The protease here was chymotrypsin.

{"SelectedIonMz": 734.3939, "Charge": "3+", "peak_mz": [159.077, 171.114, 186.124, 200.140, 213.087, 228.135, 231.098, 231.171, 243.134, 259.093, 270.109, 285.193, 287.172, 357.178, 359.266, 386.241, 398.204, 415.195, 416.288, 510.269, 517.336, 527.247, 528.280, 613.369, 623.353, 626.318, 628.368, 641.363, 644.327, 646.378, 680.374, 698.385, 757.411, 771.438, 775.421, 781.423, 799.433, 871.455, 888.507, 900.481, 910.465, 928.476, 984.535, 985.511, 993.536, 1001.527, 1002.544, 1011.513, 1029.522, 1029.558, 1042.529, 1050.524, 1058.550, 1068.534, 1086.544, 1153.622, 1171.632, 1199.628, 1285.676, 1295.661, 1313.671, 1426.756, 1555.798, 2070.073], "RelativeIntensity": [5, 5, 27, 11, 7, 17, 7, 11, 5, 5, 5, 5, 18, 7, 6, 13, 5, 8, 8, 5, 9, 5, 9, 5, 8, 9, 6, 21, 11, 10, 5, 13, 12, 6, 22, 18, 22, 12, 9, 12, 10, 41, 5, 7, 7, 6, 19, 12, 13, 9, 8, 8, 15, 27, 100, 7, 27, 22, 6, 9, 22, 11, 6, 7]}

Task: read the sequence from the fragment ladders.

The uncharged mass of the precursor at m/z 734.3939 (3+) is 2200.160 Da.

y ions read from the C-terminal end; the starting point is water plus a proton (19.018):
y2 231.171: +212.153 = a gap that could be L/I + V
y3 359.266: +128.095 = K
y4 416.288: +57.022 = G
y5 517.336: +101.048 = T
y6 646.378: +129.042 = E
y7 775.421: +129.043 = E
y8 888.507: +113.086 = L/I
y9 1002.544: +114.037 = N
Delta (MH+ - last y): 1198.62 = a gap, left open

In the b series, reading runs from the N-terminus and begins at a proton (1.007):
b2 259.093: +258.086 = a mass that would fit E + E
b3 415.195: +156.102 = R
b4 528.280: +113.085 = L/I
b5 641.363: +113.083 = L/I
b6 698.385: +57.022 = G
b7 799.433: +101.048 = T
b8 928.476: +129.043 = E
b9 1029.522: +101.046 = T
b10 1086.544: +57.022 = G
b11 1199.628: +113.084 = L/I
b12 1313.671: +114.043 = N
b13 1426.756: +113.085 = L/I
b14 1555.798: +129.042 = E
b? 2070.073: +514.275 = a gap, left open
Final b -> MH+ less water: 113.08 = L/I

The complement of y 231.171 lies 99.07 from b 2070.073: V

That gives <258.086>RLLGTETGLNLEETGKVL; these steps do not settle the rest. I and L are not distinguished.

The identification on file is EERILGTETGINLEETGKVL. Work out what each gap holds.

Gap 258.086 -> EE (258.085)
The whole peptide comes to 2200.159 Da, against 2200.160 measured.

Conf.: near certain, 99%
Annotation: 231.171 y2, 359.266 y3, 416.288 y4, 517.336 y5, 646.378 y6, 775.421 y7, 888.507 y8, 1002.544 y9, 259.093 b2, 415.195 b3, 528.280 b4, 641.363 b5, 698.385 b6, 799.433 b7, 928.476 b8, 1029.522 b9, 1086.544 b10, 1199.628 b11, 1313.671 b12, 1426.756 b13, 1555.798 b14, 2070.073 b19, 628.368 y6-H2O, 757.411 y7-H2O, 984.535 y9-H2O, 510.269 b4-H2O, 623.353 b5-H2O, 680.374 b6-H2O, 781.423 b7-H2O, 910.465 b8-H2O, 1011.513 b9-H2O, 1068.534 b10-H2O, 1295.661 b12-H2O, 231.098 a2, 613.369 a5, 771.438 a7, 900.481 a8, 1001.527 a9, 1058.550 a10, 1171.632 a11, 1285.676 a12, 159.077 internal-GT, 171.114 internal-LG, 186.124 internal-GK, 200.140 internal-IN-CO, 228.135 internal-IN, 243.134 internal-LE, 285.193 internal-GKV, 287.172 internal-TGK, 357.178 internal-NLE, 386.241 internal-TGKV